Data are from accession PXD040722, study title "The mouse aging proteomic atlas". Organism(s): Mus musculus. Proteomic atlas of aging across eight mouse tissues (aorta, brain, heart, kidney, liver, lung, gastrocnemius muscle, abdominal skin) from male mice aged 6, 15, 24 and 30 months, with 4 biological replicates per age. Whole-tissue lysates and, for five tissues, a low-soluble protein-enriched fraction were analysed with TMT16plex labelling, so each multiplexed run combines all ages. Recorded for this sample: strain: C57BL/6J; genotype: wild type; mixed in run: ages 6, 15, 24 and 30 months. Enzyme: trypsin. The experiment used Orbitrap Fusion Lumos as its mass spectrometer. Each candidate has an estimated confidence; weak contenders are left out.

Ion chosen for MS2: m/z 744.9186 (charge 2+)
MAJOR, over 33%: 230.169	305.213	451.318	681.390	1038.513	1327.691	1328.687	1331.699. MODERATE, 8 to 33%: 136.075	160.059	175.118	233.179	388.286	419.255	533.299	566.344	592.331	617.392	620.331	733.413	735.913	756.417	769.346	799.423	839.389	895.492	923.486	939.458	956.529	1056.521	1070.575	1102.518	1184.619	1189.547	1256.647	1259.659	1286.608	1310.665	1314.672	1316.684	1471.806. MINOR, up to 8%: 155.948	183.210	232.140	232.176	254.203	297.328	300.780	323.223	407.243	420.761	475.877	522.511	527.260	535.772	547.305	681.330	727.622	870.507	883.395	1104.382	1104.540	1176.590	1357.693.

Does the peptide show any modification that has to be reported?
Yes, report a TMTpro tag on the N-terminus, oxidation to kynurenine on W5 and a TMTpro tag on K7.

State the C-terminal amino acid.
Lysine, written K.

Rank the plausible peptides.
[TMTpro]-NNSLW[Trp->Kynurenin]DK[TMTpro] [0.90]

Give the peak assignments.
451.318: y1, 566.344: y2, 756.417: y3, 956.529: y5, 1070.575: y6, 419.255: b1, 533.299: b2, 620.331: b3, 733.413: b4, 923.486: b5, 1038.513: b6, 592.331: a3, 895.492: a5, 735.913: precursor-H2O 2+, 305.213: intact tag

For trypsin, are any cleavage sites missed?
None.

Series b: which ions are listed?
b1, b2, b3, b4, b5 and b6.

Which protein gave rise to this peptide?
Long-chain-fatty-acid--CoA ligase 1 (Acsl1, P41216), residues 409 to 415.